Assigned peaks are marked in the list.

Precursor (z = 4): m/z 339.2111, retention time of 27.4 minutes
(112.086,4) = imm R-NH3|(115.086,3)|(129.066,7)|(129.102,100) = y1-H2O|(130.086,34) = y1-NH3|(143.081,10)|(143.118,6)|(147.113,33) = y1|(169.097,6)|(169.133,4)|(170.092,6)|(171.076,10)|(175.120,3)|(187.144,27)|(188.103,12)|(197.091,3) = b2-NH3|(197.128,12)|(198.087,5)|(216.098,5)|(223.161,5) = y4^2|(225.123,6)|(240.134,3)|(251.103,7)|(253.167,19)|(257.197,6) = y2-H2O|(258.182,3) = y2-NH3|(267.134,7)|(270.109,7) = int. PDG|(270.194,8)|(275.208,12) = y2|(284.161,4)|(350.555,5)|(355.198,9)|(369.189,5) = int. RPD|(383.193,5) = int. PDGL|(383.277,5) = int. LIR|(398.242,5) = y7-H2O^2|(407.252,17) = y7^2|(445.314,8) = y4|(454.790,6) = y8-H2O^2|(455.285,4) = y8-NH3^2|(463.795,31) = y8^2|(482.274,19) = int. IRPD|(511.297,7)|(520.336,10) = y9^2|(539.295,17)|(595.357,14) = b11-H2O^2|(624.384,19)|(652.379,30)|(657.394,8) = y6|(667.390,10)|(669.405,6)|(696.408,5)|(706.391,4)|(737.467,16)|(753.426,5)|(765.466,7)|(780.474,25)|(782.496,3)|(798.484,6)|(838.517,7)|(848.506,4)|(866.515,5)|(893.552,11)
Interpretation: VNTLIRPDGLKK (0.99)
Modified residues: none | Calculated monoisotopic mass: 1352.8140 Da | Error: +1.0 ppm | Backbone bonds with an ion: 7 of 11 | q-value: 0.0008 | From protein: Ribosomal protein RPL23A (RPL23A, A0A125YU29) | Location: 135-146 | Species: Toxoplasma gondii | Neutral mass: 1352.815 Da

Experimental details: Sampled organism(s): Toxoplasma gondii ME49. Conditions of this sample: strain: ME49; extract: in-gel tryptic digest. Digestion was done with trypsin. MS instrument: Orbitrap Eclipse.